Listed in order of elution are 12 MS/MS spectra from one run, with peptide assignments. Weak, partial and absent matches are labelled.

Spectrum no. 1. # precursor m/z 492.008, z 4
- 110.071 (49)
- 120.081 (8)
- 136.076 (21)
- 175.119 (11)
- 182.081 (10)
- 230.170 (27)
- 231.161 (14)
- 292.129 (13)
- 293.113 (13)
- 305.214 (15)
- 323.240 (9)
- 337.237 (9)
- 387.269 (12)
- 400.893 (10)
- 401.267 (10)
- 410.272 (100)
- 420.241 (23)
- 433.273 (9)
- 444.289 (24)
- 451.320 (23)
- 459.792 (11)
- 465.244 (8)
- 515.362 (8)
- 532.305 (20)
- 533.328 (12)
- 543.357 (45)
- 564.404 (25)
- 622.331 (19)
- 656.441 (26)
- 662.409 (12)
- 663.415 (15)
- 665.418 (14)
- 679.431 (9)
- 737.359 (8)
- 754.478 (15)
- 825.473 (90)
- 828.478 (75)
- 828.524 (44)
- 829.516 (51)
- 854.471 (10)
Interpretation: [TMTpro]-RPPLC[Carbamidomethyl]YHN[Deamidated]GVQYR, toss-up
Interpreted peaks:
110.071,H immonium
136.076,Y immonium
175.119,y1
231.161,b1++
305.214,whole tag
622.331,y5
737.359,y6

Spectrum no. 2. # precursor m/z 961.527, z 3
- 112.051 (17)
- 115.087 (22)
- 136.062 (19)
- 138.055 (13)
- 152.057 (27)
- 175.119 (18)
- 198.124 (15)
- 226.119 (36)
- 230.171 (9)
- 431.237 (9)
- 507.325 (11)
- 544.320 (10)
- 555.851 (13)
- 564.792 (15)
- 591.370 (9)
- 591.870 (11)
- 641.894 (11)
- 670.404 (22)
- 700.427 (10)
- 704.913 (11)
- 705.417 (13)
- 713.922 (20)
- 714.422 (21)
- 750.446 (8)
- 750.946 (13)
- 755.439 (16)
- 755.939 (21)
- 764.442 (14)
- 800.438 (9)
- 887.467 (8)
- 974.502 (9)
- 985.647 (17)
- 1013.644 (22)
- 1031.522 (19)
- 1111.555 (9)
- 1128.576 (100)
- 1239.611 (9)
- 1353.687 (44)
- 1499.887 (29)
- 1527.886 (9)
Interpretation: [TMTpro]-QRPTLLPATGSTPQPGSSQQIQQR at M+2, near certain
Interpreted peaks:
175.119,y1
198.124,internal PQ-CO
226.119,internal PQ
431.237,y3
507.325,b6++
544.320,y4
555.851,b7++
564.792,y10++
591.370,b8++
591.870,b8++ isotope
641.894,b9++
670.404,b10++
704.913,b11-H2O++
705.417,b11-H2O++ isotope
713.922,b11++
714.422,b11++ isotope
755.439,b12-H2O++
755.939,b12-H2O++ isotope
764.442,b12++
800.438,y6
887.467,y7
974.502,y8
985.647,a6
1013.644,b6
1031.522,y9
1111.555,y10-NH3
1128.576,y10
1239.611,y11-NH3
1353.687,y12
1499.887,a12
1527.886,b12

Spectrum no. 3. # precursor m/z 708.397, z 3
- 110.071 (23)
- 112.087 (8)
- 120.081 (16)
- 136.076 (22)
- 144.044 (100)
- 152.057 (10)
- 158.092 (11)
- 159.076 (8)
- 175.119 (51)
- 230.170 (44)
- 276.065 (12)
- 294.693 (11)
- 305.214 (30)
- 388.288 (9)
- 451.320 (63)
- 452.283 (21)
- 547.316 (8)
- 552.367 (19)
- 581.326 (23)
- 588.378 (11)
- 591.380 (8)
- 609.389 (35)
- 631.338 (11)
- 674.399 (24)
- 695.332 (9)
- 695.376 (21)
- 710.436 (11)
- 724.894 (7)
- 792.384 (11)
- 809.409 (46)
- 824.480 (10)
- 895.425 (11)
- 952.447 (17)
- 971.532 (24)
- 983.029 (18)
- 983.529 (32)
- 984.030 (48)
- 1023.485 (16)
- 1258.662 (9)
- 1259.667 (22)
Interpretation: [TMTpro]-NQVSYVRPAEPAFLAR at M+1, very likely
Interpreted peaks:
112.087,R-NH3 immonium
120.081,F immonium
136.076,Y immonium
158.092,y1-NH3
175.119,y1
305.214,whole tag
547.316,b2
674.399,y6
724.894,b10++
971.532,y9

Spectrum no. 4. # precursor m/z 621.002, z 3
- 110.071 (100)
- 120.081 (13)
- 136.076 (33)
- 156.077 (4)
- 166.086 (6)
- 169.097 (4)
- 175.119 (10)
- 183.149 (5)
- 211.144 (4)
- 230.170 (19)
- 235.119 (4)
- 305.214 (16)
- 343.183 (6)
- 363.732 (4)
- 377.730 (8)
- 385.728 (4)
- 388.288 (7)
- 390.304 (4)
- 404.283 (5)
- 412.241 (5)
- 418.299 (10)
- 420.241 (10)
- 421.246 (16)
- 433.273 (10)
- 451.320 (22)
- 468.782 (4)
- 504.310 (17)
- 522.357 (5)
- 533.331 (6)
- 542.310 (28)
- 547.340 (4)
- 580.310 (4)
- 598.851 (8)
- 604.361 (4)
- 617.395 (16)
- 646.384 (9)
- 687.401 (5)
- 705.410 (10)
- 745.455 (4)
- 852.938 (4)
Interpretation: [TMTpro]-QALHSLELHYQAF, near certain
Interpreted peaks:
110.071,H immonium
120.081,F immonium
136.076,Y immonium
166.086,y1
305.214,whole tag
377.730,b4++
412.241,b5-H2O++
421.246,b5++
433.273,b1
468.782,b6-H2O++
504.310,b2
542.310,b7++
598.851,b8++
617.395,b3

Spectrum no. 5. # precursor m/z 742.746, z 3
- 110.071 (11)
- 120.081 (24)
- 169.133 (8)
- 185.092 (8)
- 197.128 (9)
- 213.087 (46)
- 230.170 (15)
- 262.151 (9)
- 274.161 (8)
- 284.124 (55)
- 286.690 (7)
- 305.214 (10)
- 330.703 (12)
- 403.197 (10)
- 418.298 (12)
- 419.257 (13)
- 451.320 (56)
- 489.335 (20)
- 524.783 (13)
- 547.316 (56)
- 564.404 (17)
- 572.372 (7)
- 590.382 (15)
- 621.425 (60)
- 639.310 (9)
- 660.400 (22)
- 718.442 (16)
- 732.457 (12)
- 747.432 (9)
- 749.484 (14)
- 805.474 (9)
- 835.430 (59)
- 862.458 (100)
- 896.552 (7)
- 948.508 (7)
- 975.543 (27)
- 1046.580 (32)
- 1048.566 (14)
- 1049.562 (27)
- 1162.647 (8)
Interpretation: [TMTpro]-NQISDIAPDAFQGLK[TMTpro] at M+1, very likely
Interpreted peaks:
120.081,F immonium
185.092,internal PD-CO
213.087,internal PD
284.124,internal APD
305.214,whole tag
419.257,b1
451.320,y1
547.316,b2
564.404,y2
621.425,y3
660.400,b3
732.457,y4-NH3
747.432,b4
749.484,y4
862.458,b5
896.552,y5
975.543,b6
1046.580,b7
1162.647,y8-NH3

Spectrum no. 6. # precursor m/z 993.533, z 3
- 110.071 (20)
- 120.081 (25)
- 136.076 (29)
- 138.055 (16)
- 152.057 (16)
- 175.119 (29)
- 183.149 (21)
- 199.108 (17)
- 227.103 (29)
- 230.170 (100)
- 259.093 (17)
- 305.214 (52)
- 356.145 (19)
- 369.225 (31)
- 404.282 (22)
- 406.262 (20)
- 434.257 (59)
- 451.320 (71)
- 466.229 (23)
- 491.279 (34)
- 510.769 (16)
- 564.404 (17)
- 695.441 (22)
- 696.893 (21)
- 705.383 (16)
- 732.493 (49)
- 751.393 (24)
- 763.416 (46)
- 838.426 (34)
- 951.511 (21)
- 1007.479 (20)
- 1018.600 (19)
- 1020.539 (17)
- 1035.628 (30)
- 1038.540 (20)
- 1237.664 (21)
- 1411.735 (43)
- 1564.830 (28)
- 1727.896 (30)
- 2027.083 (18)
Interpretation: [TMTpro]-EGPYSISVLYGDEEVPRSPFK[TMTpro] at M+1, near certain
Interpreted peaks:
120.081,F immonium
136.076,Y immonium
259.093,internal EE
305.214,whole tag
406.262,a1
434.257,b1
451.320,y1
491.279,b2
695.441,y3
696.893,y9++
751.393,b4
838.426,b5
951.511,b6
1018.600,y6-NH3
1020.539,b7-H2O
1035.628,y6
1038.540,b7
1564.830,y11
1727.896,y12
2027.083,y15

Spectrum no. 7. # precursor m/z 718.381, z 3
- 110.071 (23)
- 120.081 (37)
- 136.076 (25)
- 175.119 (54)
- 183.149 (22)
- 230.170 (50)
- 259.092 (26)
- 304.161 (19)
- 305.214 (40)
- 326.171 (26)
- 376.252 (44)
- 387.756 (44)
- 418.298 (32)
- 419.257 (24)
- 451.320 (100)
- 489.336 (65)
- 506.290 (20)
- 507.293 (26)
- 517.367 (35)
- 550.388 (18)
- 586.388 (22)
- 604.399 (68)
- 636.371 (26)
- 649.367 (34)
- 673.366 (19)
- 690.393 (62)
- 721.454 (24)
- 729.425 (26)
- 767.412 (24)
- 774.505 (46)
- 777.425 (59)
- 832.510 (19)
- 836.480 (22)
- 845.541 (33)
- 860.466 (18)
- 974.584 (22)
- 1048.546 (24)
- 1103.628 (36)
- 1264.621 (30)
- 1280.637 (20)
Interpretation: [TMTpro]-M[Oxidation]LAMPIDLDTLSPEER at M+2, long shot
Interpreted peaks:
175.119,y1
304.161,y2
305.214,whole tag
636.371,b3
767.412,b4

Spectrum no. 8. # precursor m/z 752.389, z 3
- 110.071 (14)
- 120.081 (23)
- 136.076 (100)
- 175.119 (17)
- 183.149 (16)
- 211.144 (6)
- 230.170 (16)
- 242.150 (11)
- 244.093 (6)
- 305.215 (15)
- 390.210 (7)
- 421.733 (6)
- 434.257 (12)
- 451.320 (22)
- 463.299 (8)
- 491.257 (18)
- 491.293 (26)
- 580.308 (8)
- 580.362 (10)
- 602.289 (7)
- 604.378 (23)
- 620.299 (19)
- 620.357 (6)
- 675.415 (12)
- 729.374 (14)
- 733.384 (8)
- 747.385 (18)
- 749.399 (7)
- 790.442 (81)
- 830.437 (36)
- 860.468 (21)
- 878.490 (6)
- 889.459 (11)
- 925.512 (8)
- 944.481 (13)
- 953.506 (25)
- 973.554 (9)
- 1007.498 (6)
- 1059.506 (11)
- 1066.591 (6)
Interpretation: [TMTpro]-WLADYLQDNPIETSGAR at M+2, near certain
Interpreted peaks:
136.076,Y immonium
175.119,y1
183.149,internal PI-CO
211.144,internal PI
242.150,internal LQ
244.093,internal QD
305.215,whole tag
390.210,y4
463.299,a1
491.257,y5
491.293,b1
602.289,y6-H2O
604.378,b2
620.299,y6
675.415,b3
733.384,y7
790.442,b4
830.437,y8
925.512,a5
944.481,y9
953.506,b5
1059.506,y10
1066.591,b6

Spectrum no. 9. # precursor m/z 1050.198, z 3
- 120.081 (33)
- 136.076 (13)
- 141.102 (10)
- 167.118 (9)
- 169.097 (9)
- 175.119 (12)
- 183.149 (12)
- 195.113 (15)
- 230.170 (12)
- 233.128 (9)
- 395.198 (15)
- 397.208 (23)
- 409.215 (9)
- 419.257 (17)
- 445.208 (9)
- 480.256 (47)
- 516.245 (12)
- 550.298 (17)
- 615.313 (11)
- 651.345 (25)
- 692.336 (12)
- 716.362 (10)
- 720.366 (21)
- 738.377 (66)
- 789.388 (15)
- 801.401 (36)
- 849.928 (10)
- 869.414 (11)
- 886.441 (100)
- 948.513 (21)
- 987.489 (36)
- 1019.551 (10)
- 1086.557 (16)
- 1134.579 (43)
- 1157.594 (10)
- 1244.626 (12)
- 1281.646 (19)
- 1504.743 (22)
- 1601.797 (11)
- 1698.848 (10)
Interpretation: [TMTpro]-NMTSPIADFPAPPPYSAVTPPPDAFSR at M+1, near certain
Interpreted peaks:
120.081,F immonium
136.076,Y immonium
141.102,internal PA-CO
167.118,internal PP-CO
169.097,internal PA
175.119,y1
195.113,internal PP
395.198,y7++
397.208,internal PIAD
409.215,y3
419.257,b1
445.208,internal PPYS
480.256,y4
516.245,internal PPYSA
550.298,b2
615.313,internal PPYSAV
651.345,b3
692.336,y6
720.366,b4-H2O
738.377,b4
789.388,y7
801.401,y15++
849.928,y16++
869.414,y8-NH3
886.441,y8
948.513,b6
987.489,y9
1019.551,b7
1086.557,y10
1134.579,b8
1157.594,y11
1244.626,y12
1281.646,b9
1504.743,y14
1601.797,y15
1698.848,y16

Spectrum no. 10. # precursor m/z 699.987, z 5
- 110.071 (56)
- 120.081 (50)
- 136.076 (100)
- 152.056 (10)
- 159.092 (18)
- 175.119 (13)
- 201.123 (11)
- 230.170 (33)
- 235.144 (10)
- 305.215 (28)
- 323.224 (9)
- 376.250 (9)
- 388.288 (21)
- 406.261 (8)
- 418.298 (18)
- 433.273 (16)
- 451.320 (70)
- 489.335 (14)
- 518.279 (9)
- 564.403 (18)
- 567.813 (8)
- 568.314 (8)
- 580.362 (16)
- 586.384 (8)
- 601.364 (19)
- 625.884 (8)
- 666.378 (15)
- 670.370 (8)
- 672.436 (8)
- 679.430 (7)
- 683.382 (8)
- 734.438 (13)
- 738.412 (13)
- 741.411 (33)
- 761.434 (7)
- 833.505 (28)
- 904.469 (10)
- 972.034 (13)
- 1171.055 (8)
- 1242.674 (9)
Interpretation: [TMTpro]-TYTAYVDLEK[TMTpro]DFAAEVVHPGDLK[TMTpro] at M+2, very likely
Interpreted peaks:
110.071,H immonium
120.081,F immonium
136.076,Y immonium
305.215,whole tag
406.261,b1
451.320,y1
564.403,y2
670.370,b3
679.430,y3
741.411,b4
833.505,y5
904.469,b5

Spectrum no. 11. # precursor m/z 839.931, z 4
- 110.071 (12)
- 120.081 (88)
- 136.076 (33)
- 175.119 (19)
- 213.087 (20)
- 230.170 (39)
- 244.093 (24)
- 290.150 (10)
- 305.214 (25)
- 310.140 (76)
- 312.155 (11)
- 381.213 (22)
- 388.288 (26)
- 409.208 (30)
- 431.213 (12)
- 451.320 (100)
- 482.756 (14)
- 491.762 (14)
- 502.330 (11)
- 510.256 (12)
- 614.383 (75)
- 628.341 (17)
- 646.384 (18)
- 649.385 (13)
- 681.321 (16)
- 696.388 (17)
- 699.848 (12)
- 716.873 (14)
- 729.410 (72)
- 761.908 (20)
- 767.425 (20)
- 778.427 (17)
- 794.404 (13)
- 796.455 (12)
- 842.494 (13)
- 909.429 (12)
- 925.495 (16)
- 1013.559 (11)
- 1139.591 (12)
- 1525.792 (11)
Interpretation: FSK[TMTpro]EEVDQMFAAFPPDVTGNLDYK[TMTpro], very likely
Interpreted peaks:
120.081,F immonium
136.076,Y immonium
213.087,internal PD
244.093,internal DQ
290.150,internal FAA
305.214,whole tag
310.140,internal PPD
312.155,internal PDV
409.208,internal PPDV
451.320,y1
510.256,internal PPDVT
614.383,y2
649.385,internal SK[TMTpro]E
699.848,b9++
729.410,y3
761.908,y11++
778.427,internal SK[TMTpro]EE
796.455,b4
842.494,y4
925.495,b5
1013.559,y6
1139.591,b7

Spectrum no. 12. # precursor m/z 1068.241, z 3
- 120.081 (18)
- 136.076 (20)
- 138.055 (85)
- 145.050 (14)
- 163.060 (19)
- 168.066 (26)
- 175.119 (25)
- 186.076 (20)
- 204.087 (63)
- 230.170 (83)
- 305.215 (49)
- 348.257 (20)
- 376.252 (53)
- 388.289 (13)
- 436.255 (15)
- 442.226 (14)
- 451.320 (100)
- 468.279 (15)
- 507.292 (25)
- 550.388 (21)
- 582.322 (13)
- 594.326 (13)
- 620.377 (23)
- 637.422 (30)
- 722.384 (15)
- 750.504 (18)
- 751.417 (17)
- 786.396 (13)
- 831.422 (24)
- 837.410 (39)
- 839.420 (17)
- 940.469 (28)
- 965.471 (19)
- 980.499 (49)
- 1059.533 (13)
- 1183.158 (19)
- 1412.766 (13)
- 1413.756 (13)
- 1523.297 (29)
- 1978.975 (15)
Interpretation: [TMTpro]-AMSQDGASQFQEVIRQELELSVK[TMTpro] at M+1, very likely
Interpreted peaks:
120.081,F immonium
305.215,whole tag
348.257,a1
376.252,b1
451.320,y1
507.292,b2
550.388,y2
594.326,b3
637.422,y3
722.384,b4
750.504,y4
837.410,b5
965.471,b7
1183.158,y18++

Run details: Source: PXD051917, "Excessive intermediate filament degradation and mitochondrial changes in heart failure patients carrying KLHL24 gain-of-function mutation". The sample under study is from Homo sapiens. The study asks how a gain-of-function mutation in the ubiquitin ligase adaptor KLHL24 causes heart failure. It compares patient-derived induced pluripotent stem cell cardiomyocytes carrying the mutation with gene-repaired isogenic controls by TMT proteomics, and patient left ventricle tissue with control tissue by label-free proteomics. Digestion was done with trypsin. The measurements used Orbitrap Exploris 480 as the mass spectrometer and HCD for fragmentation.